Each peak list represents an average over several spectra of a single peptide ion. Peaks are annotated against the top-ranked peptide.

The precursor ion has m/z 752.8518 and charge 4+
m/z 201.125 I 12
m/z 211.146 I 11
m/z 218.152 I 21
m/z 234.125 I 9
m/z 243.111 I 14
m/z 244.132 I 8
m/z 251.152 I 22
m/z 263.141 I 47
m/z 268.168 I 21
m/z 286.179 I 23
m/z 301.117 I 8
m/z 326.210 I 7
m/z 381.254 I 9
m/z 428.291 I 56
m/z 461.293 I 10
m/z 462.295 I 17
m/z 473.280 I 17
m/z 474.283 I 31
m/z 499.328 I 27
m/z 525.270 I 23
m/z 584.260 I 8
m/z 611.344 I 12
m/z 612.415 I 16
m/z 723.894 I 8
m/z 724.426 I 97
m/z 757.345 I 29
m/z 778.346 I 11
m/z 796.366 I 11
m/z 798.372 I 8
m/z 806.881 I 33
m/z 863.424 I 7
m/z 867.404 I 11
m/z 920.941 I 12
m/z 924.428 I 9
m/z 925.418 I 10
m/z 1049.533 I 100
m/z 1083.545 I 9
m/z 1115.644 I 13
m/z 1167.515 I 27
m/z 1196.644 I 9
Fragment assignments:
- 218.152: y2 +AK
- 428.291: y4 +PL
- 499.328: y5 +A
- 612.415: y6 +L
- 243.111: b3 +GAN
- 796.366: b7
- 867.404: b8 +A
- 924.428: b9 +G
- 201.125: y2-NH3
- 925.418: b9 13C
Interpretation: GANFDKYAGQDIVSNASC[+57.0215]TTNC[+57.0215]LAPLAK, carrying a sodium ion in place of a proton (+21.982 Da) at an undetermined site (probable, 90%)
Source protein: Glyceraldehyde-3-phosphate dehydrogenase A (gapA, P0A9B2)
Protein positions: 133-160
Species: Escherichia coli

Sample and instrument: Organism(s): Escherichia coli. Fragmentation: HCD.